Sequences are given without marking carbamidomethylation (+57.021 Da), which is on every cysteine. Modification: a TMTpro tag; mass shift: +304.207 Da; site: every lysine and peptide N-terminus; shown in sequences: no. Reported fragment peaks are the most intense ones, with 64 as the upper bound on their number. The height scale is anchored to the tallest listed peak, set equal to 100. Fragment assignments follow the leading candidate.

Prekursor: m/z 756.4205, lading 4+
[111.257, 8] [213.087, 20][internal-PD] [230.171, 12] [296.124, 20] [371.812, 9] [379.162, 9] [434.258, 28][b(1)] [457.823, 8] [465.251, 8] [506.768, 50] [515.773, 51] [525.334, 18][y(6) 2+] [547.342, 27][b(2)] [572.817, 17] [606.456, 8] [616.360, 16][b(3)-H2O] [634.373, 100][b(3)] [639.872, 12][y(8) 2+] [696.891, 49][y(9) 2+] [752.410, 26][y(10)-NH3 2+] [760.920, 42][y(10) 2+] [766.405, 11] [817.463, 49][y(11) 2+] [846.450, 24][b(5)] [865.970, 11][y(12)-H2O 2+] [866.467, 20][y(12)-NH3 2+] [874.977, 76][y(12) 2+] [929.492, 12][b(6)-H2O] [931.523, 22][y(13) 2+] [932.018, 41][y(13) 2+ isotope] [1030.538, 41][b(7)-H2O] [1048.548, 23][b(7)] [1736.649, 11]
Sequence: EISPDTTLLDLQNNDISELRK 99%
Modifications: only the fixed ones; Molecular formula: C118[13C]14H222N30[15N]4O45; Monoisotopic mass: 3021.6479 Da; Matched intensity: 75%; Backbone bonds with an ion: 12 of 20; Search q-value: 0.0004; Taxon: Homo sapiens; Neutral mass: 3021.653 Da

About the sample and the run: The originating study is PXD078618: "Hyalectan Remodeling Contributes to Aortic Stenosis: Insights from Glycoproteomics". Material from Homo sapiens was analysed. Sample conditions: material: aortic valve leaflet; extract: guanidine HCl extract, glycopeptide enriched (HILIC-Z); multiplexed groups: control valve, noncalcified and calcified regions of diseased valve, pooled reference. The proteins underwent trypsin digestion. Peptides were fragmented with HCD and the spectra were recorded on Orbitrap Ascend.